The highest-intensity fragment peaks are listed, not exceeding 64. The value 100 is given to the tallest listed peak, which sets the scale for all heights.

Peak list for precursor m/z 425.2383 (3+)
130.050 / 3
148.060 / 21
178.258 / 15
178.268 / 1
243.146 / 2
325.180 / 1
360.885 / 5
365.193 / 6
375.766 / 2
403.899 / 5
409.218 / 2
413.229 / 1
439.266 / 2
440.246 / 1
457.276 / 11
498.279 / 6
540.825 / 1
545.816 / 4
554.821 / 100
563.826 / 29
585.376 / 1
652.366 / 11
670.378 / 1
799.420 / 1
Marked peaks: 148.060: y1; 409.218: y7^2+; 243.146: b2; 457.276: b4; 563.826: b10^2+; 130.050: y1-18; 799.420: y7-18; 439.266: b4-18; 440.246: b4-17; 498.279: b9-18^2+; 554.821: b10-18^2+; 670.378: int. PTKETI
Peptide candidates:
1) KNTLPTKETIE: 90%
PTMs: none
Error: +0.4 ppm
Backbone bonds with an ion: 3 of 10
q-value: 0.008
Organism: Homo sapiens
Order taken from the database: K1-N2, T3-L4, P5-I10

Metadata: The specimen is from Homo sapiens. The sample: material: brain tumor tissue; clinical group: medulloblastoma; extract: HLA class I immunoprecipitation (W6/32). The peptides went into the measurement without being digested by a protease. Setup: Orbitrap Fusion Lumos, CID.